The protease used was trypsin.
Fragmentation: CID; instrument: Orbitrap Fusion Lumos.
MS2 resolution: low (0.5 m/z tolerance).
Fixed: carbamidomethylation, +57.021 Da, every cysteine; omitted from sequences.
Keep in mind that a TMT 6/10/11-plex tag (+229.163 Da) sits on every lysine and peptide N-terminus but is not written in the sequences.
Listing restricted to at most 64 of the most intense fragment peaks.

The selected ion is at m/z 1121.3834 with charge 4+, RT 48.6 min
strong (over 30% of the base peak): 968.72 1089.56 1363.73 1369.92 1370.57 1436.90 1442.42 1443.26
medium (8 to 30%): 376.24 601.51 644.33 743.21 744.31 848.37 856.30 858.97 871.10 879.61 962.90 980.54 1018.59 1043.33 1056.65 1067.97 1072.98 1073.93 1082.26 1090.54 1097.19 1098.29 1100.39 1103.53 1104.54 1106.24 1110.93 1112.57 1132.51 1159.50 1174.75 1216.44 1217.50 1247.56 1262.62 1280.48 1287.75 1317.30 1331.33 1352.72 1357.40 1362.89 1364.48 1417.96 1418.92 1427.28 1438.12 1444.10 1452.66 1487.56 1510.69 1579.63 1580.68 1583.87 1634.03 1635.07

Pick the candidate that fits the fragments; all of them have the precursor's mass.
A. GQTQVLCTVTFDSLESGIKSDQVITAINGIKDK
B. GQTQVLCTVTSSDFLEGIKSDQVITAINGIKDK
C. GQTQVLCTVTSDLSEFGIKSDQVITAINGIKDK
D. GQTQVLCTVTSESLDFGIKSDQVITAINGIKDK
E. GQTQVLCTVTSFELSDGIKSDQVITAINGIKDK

Pick A, GQTQVLCTVTFDSLESGIKSDQVITAINGIKDK. How many b and y ions match? 29 for A, 23 for B, 23 for C, 23 for D and 23 for E.

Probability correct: 0.99
What each peak is:
ion	m/z
y1	376.24
b4	644.33
b5	743.21
b5 M+1	744.31
y3	848.37
b6	856.30
y18+++	858.97
y12++	879.61
y21+++	968.72
y14++	980.54
y5	1018.59
y24+++	1089.56
b8-NH3	1100.39
y6	1132.51
b9	1216.44
b9 M+1	1217.50
y29+++	1280.48
y18++	1287.75
y19++	1352.72
b32+++	1369.92
y9 or b22-H2O++	1417.96
b22++	1427.28
y21++	1452.66
b12	1579.63
b12 M+1	1580.68
b25++ or y23++	1583.87
y24++	1634.03